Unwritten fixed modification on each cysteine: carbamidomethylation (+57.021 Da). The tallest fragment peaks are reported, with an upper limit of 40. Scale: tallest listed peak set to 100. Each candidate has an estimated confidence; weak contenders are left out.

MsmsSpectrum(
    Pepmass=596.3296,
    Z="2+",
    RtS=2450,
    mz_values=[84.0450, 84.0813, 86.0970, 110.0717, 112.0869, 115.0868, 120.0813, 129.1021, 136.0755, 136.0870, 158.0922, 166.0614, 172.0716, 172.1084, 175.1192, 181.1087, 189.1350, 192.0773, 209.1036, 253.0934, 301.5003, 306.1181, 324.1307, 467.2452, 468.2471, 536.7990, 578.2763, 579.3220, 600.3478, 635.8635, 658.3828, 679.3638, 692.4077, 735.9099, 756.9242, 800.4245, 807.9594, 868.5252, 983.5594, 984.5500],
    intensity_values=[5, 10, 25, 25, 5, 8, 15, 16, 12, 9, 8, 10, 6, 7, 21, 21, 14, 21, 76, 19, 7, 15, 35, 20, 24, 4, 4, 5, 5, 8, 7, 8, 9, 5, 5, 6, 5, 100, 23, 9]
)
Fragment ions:
immonium E-H2O: 84.0450
immonium L/I: 86.0970
immonium H: 110.0717
immonium R-NH3: 112.0869
y1-NH3: 158.0922
y1: 175.1192
a2: 181.1087
b2: 209.1036
internal HD: 253.0934
b3-H2O: 306.1181
b3: 324.1307
y5: 658.3828
y7: 868.5252
y8: 983.5594
Proposed sequence: AHDPIQLLER (confidence 90%)
Mods: none | Elemental formula: C52H86N16O16 | Theoretical neutral mass: 1190.6408 Da | Intensity explained: 60% | Bond coverage: 4 of 9 | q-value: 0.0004 | Organism: Streptomyces peucetius | Residues the ladder does not order: A1-H2, P4-I5, Q6-E9

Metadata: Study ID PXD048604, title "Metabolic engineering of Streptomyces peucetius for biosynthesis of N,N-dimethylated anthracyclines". Derived from Streptomyces peucetius subsp. caesius. Digested with trypsin. For these measurements the instrument was Q Exactive HF and fragmentation was done by HCD.